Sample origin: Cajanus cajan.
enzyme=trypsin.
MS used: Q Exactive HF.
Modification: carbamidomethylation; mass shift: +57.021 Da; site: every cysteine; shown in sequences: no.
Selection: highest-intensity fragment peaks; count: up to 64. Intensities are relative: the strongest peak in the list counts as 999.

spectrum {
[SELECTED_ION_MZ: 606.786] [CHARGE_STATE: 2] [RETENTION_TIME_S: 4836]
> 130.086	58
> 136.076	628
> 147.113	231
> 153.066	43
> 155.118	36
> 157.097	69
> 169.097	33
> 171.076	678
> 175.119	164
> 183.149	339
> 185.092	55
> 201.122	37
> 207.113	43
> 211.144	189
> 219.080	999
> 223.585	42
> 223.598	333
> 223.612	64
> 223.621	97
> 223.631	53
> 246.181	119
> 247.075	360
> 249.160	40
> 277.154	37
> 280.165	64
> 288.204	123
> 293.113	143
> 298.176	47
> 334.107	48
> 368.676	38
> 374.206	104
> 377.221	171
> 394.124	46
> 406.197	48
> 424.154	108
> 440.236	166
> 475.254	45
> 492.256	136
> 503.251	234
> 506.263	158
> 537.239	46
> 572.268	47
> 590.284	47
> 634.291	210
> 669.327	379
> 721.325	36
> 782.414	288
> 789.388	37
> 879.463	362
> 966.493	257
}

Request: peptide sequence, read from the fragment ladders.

For precursor m/z 606.786 and charge 2+: neutral mass 1211.557 Da.

y ladder, read from the C-terminal end, beginning with water plus a proton (19.018):
y1 147.113: +128.095 = K
y2 246.181: +99.068 = V
y3 377.221: +131.040 = M
y4 506.263: +129.042 = E
y5 669.327: +163.064 = Y
y6 782.414: +113.087 = L/I
y7 879.463: +97.049 = P
y8 966.493: +87.030 = S
Interval from the last y ion to the full peptide (MH+): 246.07 = perhaps D + M (order unknown)

b ladder from the N-terminus, baseline proton = 1.007:
b2 247.075: +246.068 = perhaps D + M (order unknown)
b3 334.107: +87.032 = S

Partial sequence: [gap 246.068]SPLYEMVK. L = Leu or Ile.

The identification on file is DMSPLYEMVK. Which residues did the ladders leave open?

DM accounts for the 246.068 gap (calc. 246.067).
Whole peptide: calculated 1211.557 Da, measured 1211.557.

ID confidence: 0.99
Interpreted peaks:
y1-NH3	130.09
immonium Y	136.08
y1	147.11
int SP-CO	157.10
int PL-CO	183.15
int SP	185.09
int PL	211.14
a2	219.08
y2	246.18
b2	247.08
int LY-CO	249.16
int LY	277.15
int SPL-H2O	280.17
int YE	293.11
int SPL	298.18
b3	334.11
int PLY	374.21
y3	377.22
int LYE	406.20
int YEM	424.15
y7^2	440.24
int PLYE	503.25
y4	506.26
int LYEM	537.24
int PLYEM	634.29
y5	669.33
y6	782.41
y7	879.46
y8	966.49